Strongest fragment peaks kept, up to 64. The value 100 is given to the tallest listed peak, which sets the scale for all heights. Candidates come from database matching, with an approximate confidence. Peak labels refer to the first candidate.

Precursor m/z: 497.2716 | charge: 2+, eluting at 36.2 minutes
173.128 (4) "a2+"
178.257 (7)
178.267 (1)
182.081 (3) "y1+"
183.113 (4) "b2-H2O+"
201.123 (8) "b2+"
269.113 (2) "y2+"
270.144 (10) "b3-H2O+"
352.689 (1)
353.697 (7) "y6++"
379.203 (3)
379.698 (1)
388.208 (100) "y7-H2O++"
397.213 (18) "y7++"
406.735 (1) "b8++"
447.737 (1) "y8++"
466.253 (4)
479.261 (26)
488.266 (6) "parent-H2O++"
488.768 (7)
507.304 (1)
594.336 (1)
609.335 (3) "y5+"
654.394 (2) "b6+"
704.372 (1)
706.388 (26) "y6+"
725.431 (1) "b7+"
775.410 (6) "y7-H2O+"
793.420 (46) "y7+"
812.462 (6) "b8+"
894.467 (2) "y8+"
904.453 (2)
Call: VTSPIRASY (prob. 0.99)
Modified residues: none
Precursor error: -0.5 ppm
Bonds covered: 7 of 8
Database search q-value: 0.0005
Precursor neutral mass: 992.529 Da
Stretches of unproven order: I5-R6

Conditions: Sample from Homo sapiens. Recorded for this sample: material: brain tumor tissue; clinical group: medulloblastoma; extract: HLA class I immunoprecipitation (W6/32). There was no protease digestion in this experiment. Fragmentation: CID; instrument: Orbitrap Fusion Lumos.